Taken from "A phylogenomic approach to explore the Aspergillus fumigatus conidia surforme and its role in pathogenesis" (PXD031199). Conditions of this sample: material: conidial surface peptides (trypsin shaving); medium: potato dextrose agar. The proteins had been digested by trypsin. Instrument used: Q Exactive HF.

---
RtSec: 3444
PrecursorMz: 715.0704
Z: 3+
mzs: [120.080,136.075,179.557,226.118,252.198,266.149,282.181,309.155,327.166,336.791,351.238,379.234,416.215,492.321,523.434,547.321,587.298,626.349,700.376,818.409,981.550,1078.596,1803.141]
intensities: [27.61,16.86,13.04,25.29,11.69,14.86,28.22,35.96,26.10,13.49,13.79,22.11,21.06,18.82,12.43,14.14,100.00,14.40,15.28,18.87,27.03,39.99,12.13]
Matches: {"TGKEPLPQTLPPALIPPSMR": "90%"}
Calculated monoisotopic mass: 2142.1871 Da | Precursor mass error: +1.1 ppm | Matched intensity: 68% | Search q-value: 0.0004 | Observed mass: 2142.189 Da
Marked peaks: internal-PQ (226.118); internal-PPA (266.149); internal-PAL (282.181); internal-PQT-H2O (309.155); internal-PQT (327.166); internal-LPPA (379.234); b4 (416.215); y5 (587.298); b6 (626.349); y6 (700.376); y9 (981.550); y10 (1078.596)